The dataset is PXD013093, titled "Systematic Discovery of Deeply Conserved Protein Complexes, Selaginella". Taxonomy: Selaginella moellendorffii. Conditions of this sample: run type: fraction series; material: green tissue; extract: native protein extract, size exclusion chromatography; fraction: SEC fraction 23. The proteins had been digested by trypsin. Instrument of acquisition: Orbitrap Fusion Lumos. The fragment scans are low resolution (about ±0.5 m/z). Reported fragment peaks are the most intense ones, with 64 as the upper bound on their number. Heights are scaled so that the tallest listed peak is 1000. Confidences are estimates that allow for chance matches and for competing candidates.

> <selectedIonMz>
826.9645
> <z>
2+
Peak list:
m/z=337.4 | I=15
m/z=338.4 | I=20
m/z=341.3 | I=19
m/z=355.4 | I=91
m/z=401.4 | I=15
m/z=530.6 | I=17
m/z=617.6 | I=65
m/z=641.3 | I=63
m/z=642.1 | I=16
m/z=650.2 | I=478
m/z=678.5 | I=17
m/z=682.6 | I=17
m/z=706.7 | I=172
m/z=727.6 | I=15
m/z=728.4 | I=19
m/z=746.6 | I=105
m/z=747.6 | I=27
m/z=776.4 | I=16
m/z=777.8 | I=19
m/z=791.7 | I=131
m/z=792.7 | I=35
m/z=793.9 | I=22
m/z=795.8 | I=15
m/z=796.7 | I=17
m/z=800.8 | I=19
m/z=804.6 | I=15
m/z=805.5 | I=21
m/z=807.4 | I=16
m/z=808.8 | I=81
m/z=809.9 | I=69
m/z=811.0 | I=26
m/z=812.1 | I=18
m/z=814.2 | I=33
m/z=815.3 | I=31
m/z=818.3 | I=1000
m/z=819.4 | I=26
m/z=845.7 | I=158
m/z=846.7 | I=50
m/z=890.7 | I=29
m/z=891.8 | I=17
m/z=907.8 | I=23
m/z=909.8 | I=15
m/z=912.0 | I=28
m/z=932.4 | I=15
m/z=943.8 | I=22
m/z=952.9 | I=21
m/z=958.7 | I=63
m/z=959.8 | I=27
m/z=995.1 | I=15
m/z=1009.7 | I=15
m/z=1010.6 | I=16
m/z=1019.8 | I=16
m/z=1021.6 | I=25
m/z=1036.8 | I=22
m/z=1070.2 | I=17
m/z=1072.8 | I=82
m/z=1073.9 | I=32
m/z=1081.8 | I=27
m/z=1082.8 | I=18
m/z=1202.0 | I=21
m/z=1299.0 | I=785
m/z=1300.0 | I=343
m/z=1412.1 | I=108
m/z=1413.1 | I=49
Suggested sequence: QLLPENIVESELLR
Confidence in the match: confident
Other candidates: none
Modifications: none | Formula: C73H125N19O24 | Monoisotopic mass: 1651.9145 Da | Precursor error: -0.0 ppm | Share of listed intensity explained: 83% | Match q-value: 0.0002 | Organism: Selaginella moellendorffii | Measured neutral mass: 1651.914 Da | Order not shown by the fragments: Q1-L2, L12-R14
Identified fragments: [(818.3, "parent-H2O^2+"), (1299.0, "y11"), (650.2, "y11^2+"), (1300.0, "y11 isotope"), (706.7, "y12^2+"), (845.7, "y7"), (791.7, "b7-NH3"), (1412.1, "y12"), (746.6, "y6"), (355.4, "b3"), (1072.8, "y9"), (808.8, "b7"), (617.6, "y5"), (958.7, "y8"), (846.7, "y7 isotope"), (1413.1, "y12 isotope"), (792.7, "b7-NH3 isotope"), (1073.9, "y9 isotope"), (890.7, "b8-NH3"), (959.8, "y8 isotope"), (747.6, "y6 isotope"), (907.8, "b8"), (1036.8, "b9"), (1202.0, "y10"), (891.8, "b8-NH3 isotope"), (530.6, "y4"), (401.4, "y3")]